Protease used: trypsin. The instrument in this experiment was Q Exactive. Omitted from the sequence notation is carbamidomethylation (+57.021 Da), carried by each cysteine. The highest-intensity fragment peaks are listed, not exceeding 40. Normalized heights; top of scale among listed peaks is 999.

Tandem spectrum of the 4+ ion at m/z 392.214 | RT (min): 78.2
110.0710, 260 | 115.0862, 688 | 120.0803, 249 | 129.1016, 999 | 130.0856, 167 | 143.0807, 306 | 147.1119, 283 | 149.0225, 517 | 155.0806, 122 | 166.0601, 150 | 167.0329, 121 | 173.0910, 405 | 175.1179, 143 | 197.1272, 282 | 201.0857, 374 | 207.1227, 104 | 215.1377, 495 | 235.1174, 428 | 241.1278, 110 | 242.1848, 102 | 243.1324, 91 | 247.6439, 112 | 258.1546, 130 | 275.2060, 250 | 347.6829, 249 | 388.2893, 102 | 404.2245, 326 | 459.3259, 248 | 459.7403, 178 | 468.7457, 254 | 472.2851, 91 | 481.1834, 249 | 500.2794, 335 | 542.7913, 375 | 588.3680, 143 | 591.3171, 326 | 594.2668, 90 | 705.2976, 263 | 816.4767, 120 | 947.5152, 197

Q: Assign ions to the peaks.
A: imm. H = 110.0710 | a2 = 115.0862 | y1-H2O = 129.1016 | y1-NH3 = 130.0856 | b2 = 143.0807 | y1 = 147.1119 | y2 = 275.2060 | y3 = 388.2893 | y4 = 459.3259 | int PHMD = 481.1834 | y9++ = 542.7913 | y5 = 588.3680 | y10++ = 591.3171 | int PHMDI = 594.2668 | y7 = 816.4767 | y8 = 947.5152

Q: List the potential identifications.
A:
1. AAELPHMDIEALKK (99%)

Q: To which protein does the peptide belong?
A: Ribosomal protein (RPL10A, A0A671YH18), residues 78 to 91.